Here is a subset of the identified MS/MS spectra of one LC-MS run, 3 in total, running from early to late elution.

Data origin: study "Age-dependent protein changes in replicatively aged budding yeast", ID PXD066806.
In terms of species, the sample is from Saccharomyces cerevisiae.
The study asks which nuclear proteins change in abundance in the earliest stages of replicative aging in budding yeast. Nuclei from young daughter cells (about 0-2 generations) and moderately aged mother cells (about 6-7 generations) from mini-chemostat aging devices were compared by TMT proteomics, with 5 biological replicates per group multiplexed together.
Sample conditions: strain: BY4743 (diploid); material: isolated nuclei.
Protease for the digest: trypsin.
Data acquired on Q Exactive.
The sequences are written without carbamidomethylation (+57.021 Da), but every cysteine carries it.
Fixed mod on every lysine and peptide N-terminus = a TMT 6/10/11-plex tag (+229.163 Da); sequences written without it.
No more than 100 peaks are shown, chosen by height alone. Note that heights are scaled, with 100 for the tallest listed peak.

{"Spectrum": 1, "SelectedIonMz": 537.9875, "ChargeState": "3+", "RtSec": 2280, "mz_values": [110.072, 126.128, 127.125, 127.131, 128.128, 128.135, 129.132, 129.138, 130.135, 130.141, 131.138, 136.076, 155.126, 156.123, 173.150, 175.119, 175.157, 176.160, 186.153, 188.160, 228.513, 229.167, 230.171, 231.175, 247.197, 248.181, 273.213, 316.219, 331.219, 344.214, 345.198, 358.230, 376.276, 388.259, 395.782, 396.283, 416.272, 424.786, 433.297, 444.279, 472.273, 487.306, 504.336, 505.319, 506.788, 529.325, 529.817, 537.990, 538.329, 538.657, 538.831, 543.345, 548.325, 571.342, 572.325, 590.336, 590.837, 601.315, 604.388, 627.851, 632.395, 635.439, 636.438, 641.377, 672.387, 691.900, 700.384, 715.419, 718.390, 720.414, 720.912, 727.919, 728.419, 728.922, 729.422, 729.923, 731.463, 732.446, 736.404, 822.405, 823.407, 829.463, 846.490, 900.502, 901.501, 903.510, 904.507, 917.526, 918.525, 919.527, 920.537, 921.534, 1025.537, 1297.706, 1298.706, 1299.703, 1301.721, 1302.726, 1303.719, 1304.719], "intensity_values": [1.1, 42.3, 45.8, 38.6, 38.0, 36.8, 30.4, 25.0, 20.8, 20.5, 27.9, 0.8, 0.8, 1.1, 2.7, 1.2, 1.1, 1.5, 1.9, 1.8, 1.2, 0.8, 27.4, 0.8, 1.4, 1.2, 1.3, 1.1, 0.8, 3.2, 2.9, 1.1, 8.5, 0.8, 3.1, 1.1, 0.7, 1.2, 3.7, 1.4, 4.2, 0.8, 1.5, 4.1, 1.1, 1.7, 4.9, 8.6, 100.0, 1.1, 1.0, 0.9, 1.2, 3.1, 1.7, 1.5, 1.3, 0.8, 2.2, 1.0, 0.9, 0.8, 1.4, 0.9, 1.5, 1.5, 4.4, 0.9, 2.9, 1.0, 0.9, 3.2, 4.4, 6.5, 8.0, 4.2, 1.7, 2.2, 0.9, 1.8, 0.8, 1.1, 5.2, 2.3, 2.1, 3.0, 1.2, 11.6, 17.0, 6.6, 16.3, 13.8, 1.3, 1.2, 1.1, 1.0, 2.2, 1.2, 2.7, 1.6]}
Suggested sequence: KTSTSTDGK 0.90
PTMs: only the fixed ones
Intensity explained: 56%
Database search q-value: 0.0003
Protein match: Histone H2B.1 (HTB1, P02293)
Assignments: 127.13 tag reporter, 126.13 tag reporter, 127.13 tag reporter, 128.13 tag reporter, 128.14 tag reporter, 129.13 tag reporter, 131.14 tag reporter, 230.17 tag ion, 129.14 tag reporter, 130.14 tag reporter, 130.14 tag reporter, 537.99 p^3, 376.28 y1, 433.30 y2, 718.39 y5-H2O, 590.34 b7^2, 590.84 b7^2 iso1, 1025.54 y8, 548.33 y3, 736.40 y5, 231.18 tag ion iso1, 388.26 b3^2, 416.27 y2-NH3

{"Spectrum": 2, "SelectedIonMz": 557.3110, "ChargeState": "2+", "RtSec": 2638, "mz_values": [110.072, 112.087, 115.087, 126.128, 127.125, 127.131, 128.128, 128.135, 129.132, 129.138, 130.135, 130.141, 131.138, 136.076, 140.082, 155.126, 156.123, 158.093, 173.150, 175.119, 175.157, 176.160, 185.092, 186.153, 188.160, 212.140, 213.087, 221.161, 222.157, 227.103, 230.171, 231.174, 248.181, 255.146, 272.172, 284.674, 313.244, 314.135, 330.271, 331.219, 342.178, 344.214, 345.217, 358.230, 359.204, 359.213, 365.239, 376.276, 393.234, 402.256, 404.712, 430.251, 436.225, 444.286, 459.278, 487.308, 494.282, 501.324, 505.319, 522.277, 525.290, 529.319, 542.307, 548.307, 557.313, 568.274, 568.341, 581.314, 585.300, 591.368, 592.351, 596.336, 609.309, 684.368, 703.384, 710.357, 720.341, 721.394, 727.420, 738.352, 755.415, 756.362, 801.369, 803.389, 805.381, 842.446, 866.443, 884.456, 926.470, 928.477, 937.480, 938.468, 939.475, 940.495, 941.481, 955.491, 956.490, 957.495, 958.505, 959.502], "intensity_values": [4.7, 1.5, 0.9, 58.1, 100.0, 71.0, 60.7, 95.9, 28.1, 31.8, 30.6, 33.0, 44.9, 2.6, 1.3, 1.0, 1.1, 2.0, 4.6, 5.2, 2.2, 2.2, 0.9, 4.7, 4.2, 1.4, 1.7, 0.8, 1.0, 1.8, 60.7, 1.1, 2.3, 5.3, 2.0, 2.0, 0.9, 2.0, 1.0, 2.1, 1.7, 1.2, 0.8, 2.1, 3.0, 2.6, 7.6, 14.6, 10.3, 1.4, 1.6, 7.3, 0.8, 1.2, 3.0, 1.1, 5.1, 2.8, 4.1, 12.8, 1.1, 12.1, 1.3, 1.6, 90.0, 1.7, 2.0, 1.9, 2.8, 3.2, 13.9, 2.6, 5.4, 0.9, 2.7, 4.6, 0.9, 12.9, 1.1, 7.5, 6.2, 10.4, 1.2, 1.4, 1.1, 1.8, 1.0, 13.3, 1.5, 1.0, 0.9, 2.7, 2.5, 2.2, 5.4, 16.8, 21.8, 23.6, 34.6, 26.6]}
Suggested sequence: EAVPESPR 0.90
PTMs: only the fixed ones
Intensity explained: 69%
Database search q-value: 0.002
Protein match: 30 kDa heat shock protein (HSP30, P25619)
Assignments: 127.13 tag reporter, 128.14 tag reporter, 557.31 p^2, 127.13 tag reporter, 230.17 tag ion, 128.13 tag reporter, 126.13 tag reporter, 131.14 tag reporter, 130.14 tag reporter, 129.14 tag reporter, 130.14 tag reporter, 129.13 tag reporter, 529.32 b3, 430.25 b2, 755.42 b5, 255.15 y2-NH3, 175.12 y1, 359.20 y3, 501.32 a3, 585.30 y5, 359.21 b1, 331.22 a1, 158.09 y1-NH3, 272.17 y2, 842.45 b6, 342.18 y3-NH3, 568.27 y5-NH3, 548.31 p-H2O^2, 112.09 Imm-R-NH3, 402.26 a2, 727.42 a5, 231.17 tag ion iso1, 684.37 y6

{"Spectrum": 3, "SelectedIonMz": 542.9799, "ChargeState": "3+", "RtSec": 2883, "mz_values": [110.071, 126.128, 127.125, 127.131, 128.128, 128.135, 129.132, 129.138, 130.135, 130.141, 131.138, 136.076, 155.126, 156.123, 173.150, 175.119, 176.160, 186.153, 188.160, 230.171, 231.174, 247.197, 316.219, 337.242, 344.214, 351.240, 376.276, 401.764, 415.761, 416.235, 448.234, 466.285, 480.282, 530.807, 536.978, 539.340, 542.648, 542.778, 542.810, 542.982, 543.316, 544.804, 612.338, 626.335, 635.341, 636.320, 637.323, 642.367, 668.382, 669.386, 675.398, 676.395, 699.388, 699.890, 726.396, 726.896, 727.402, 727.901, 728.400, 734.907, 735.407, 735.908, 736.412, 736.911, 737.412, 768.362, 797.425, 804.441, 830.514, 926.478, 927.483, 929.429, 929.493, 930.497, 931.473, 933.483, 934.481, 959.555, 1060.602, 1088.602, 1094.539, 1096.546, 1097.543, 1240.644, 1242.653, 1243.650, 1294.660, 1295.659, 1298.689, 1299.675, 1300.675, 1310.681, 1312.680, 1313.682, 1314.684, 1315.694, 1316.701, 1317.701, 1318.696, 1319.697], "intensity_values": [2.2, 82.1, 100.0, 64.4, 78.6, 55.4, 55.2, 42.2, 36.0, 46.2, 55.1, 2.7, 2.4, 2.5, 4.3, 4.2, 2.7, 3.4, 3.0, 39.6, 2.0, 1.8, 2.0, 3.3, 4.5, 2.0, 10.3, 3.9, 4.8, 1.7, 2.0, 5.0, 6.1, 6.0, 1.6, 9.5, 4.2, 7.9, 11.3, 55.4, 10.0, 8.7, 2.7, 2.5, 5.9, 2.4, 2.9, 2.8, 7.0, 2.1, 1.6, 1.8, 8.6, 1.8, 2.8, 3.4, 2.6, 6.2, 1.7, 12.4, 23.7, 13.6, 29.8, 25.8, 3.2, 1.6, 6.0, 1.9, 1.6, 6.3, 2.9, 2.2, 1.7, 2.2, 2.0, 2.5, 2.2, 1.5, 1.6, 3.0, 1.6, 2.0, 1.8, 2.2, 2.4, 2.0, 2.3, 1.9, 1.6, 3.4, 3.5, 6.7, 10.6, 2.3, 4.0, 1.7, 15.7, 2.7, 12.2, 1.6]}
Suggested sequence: NKEEEYK 0.99
PTMs: only the fixed ones
Intensity explained: 71%
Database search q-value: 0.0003
Protein match: H/ACA ribonucleoprotein complex subunit NHP2 (NHP2, P32495)
Assignments: 127.13 tag reporter, 126.13 tag reporter, 128.13 tag reporter, 127.13 tag reporter, 128.14 tag reporter, 542.98 p^3, 129.13 tag reporter, 131.14 tag reporter, 130.14 tag reporter, 129.14 tag reporter, 230.17 tag ion, 130.14 tag reporter, 376.28 y1, 543.32 p^3 iso1, 539.34 y2, 544.80 b5^2, 668.38 y3, 480.28 b4^2, 797.43 y4, 415.76 b3^2, 344.21 b1, 1088.60 b5, 642.37 y6^2, 136.08 Imm-Y, 626.34 b6^2, 669.39 y3 iso1, 231.17 tag ion iso1, 351.24 b2^2, 316.22 a1, 1060.60 a5, 830.51 b3, 536.98 p-H2O^3, 959.56 b4